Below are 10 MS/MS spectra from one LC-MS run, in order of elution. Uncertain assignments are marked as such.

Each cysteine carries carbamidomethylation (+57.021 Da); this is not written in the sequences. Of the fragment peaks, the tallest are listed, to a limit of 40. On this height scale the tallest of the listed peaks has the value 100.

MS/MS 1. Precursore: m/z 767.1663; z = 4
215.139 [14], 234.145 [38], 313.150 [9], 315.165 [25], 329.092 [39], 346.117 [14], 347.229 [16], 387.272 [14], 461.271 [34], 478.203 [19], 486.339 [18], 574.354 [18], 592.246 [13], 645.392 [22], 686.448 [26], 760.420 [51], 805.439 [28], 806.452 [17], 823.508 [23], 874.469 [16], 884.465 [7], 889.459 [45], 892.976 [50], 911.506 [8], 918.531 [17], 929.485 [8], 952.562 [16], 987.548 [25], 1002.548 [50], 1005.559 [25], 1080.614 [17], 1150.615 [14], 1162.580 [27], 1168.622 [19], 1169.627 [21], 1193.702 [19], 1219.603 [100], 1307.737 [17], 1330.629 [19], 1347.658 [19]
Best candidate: LTSKFEVISYIPGEGHNLQEHSIVLVR 99%
Marked peaks: b(2) 215.139, y(3) 387.272, int PGEGH 478.203, y(4) 486.339, int PGEGHN 592.246, y(6) 686.448, b(7) 805.439, b(7) 13C 806.452, y(7) 823.508, y(16)-NH3^2 884.465, y(16)^2 892.976, b(8) 918.531, y(8) 952.562, b(9)-H2O 987.548, b(9) 1005.559, y(9) 1080.614, b(10)-H2O 1150.615, b(10) 1168.622, b(10) 13C 1169.627, y(10) 1193.702, y(11) 1307.737

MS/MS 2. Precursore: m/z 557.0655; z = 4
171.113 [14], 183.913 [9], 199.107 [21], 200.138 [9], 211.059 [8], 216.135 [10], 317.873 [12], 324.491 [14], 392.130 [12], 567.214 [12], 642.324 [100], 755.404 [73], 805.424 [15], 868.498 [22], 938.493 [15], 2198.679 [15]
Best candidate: DRIQEIIVPTEDIIEVSKK 60%
Marked peaks: int PT-CO 171.113, int PT 199.107, int SK 216.135, b(5) 642.324, b(6) 755.404, b(7) 868.498

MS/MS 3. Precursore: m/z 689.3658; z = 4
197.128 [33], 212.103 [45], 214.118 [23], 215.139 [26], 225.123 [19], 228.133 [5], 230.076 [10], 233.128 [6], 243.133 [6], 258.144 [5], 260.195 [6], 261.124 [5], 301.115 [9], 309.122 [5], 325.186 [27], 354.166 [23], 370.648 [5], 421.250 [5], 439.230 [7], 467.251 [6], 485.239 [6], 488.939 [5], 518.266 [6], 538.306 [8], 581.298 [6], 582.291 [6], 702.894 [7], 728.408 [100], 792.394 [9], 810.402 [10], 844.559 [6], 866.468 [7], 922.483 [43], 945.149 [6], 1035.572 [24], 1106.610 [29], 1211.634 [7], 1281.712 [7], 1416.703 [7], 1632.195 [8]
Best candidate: ELELNPDIVNVNGGAIAIGHPIGASGAR 90%
Marked peaks: int NP 212.103, int VN 214.118, a(2) 215.139, b(2)-H2O 225.123, int LN 228.133, b(2) 243.133, int LNP 325.186, b(3)-H2O 354.166, b(4)-H2O 467.251, y(6) 518.266, b(5)-H2O 581.298, b(5)-NH3 582.291, y(16)^2 702.894, y(8) 728.408, y(19)^2 866.468, y(10) 922.483, y(11) 1035.572, y(12) 1106.610

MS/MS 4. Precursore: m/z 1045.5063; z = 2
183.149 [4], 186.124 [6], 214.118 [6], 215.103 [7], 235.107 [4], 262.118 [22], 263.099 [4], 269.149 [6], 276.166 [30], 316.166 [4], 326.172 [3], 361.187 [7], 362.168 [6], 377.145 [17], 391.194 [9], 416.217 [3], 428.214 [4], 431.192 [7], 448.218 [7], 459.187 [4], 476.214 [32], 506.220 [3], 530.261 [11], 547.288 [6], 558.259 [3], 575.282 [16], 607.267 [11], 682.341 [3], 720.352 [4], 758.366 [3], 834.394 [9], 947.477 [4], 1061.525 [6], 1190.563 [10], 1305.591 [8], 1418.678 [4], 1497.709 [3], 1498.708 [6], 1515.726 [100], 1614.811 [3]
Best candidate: VDFNVPLDENLNITDDTR 99%
Marked peaks: int NV-CO 186.124, int NV 214.118, b(2) 215.103, int DF-CO 235.107, int FN 262.118, int DF 263.099, y(2) 276.166, int PLD 326.172, int FNV 361.187, b(3) 362.168, int DFN 377.145, y(3) 391.194, a(4) 448.218, b(4)-NH3 459.187, b(4) 476.214, y(4) 506.220, a(5) 547.288, b(5)-NH3 558.259, b(5) 575.282, y(5) 607.267, int PLDENL 682.341, y(6) 720.352, y(13)^2 758.366, y(7) 834.394, y(8) 947.477, y(9) 1061.525, y(10) 1190.563, y(11) 1305.591, y(12) 1418.678, y(13)-H2O 1497.709, y(13)-NH3 1498.708, y(13) 1515.726

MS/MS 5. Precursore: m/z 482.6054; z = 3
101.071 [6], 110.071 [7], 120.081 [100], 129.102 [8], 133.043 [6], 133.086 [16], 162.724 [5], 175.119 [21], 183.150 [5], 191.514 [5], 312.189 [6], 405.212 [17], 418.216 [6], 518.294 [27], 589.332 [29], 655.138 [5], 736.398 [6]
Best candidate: SPLTPITFALTER 90%
Marked peaks: F immonium 120.081, y(1) 175.119, int PLT 312.189, y(3) 405.212, y(4) 518.294, y(5) 589.332, y(6) 736.398

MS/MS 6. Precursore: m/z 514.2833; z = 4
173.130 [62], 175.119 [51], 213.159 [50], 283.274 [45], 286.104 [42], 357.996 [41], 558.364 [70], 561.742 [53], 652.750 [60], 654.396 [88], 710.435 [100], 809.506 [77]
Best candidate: VLCAVSGGVDSTVVATLLHR 60%
Marked peaks: y(1) 175.119, b(2) 213.159, y(6) 710.435, y(7) 809.506

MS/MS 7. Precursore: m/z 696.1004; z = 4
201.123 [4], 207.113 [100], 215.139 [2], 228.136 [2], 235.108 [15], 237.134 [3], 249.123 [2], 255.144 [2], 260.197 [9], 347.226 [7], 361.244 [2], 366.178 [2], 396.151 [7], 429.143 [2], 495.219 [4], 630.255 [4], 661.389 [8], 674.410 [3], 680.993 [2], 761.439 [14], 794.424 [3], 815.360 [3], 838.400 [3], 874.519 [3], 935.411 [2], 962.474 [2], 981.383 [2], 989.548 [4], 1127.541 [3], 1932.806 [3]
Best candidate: SFEEHVHSLEQAIDRLNDSNLSLK 60%
Marked peaks: int SL 201.123, a(2) 207.113, int LN 228.136, b(2) 235.108, int HV 237.134, y(2) 260.197, y(3) 347.226, int EHV 366.178, int EEH 396.151, int EEHV 495.219, b(5) 630.255, y(6) 661.389

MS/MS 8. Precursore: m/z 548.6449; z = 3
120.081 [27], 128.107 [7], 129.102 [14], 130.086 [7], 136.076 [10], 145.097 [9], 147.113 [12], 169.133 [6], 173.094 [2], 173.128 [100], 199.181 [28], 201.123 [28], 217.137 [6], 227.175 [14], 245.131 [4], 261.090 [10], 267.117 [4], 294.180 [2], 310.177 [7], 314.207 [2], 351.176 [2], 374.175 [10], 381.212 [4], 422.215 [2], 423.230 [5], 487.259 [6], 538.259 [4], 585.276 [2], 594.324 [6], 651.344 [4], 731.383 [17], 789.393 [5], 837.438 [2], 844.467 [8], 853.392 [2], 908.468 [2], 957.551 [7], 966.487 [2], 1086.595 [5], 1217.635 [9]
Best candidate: TVIIMELIHNVAYK 99%
Marked peaks: y(1)-H2O 129.102, y(1)-NH3 130.086, Y immonium 136.076, y(1) 147.113, a(2) 173.128, int II-CO 199.181, b(2) 201.123, int IM-CO 217.137, int II 227.175, int IM 245.131, int ME 261.090, y(2) 310.177, b(3) 314.207, int HNV 351.176, int IME 374.175, y(3) 381.212, int HNVA 422.215, int IIME 487.259, y(5) 594.324, y(6) 731.383, y(7) 844.467, y(8) 957.551, y(9) 1086.595, y(10) 1217.635

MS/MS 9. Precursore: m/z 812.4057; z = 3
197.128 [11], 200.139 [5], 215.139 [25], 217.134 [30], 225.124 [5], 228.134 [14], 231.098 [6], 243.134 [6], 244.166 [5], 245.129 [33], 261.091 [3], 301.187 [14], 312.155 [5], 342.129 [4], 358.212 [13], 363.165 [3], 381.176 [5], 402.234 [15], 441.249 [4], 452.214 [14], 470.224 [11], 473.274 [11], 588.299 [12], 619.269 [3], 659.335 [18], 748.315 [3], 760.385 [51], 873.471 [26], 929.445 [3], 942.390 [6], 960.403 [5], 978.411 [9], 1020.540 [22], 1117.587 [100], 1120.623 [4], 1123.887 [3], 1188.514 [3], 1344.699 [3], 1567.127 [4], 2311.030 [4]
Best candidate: ELSSAMETEINLPFITADATGPK 99%
Marked peaks: a(2) 215.139, int PF-CO 217.134, b(2)-H2O 225.124, y(5)-H2O^2 228.134, int ET 231.098, b(2) 243.134, y(2) 244.166, int PF 245.129, int ME 261.091, y(3) 301.187, b(3)-H2O 312.155, int LPF 358.212, y(4) 402.234, b(5)-H2O 470.224, y(5) 473.274, y(6) 588.299, b(6) 619.269, y(7) 659.335, b(7) 748.315, y(8) 760.385, y(9) 873.471, b(9)-H2O 960.403, b(9) 978.411, y(10) 1020.540, y(11) 1117.587, b(11)-NH3 1188.514, y(13) 1344.699

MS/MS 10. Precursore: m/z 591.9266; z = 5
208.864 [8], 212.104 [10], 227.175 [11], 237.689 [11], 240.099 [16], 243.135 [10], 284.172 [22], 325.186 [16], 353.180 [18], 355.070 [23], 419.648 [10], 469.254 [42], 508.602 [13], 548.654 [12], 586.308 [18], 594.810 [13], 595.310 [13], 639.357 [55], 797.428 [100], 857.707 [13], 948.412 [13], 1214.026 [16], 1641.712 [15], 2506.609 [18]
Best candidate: QQILESLEHLRELAIGGTAVGTGLNAHK 60%
Marked peaks: int IL 227.175, b(2)-NH3 240.099, int LE 243.135, y(2) 284.172, b(3)-NH3 353.180, y(4) 469.254, b(5)-NH3 595.310, y(6) 639.357, y(8) 797.428

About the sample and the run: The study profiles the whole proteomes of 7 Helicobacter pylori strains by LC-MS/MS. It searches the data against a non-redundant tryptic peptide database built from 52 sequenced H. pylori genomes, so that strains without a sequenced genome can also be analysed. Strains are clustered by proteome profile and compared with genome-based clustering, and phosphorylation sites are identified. Sample details: organism: Helicobacter pylori. Peptides were produced with trypsin as the protease.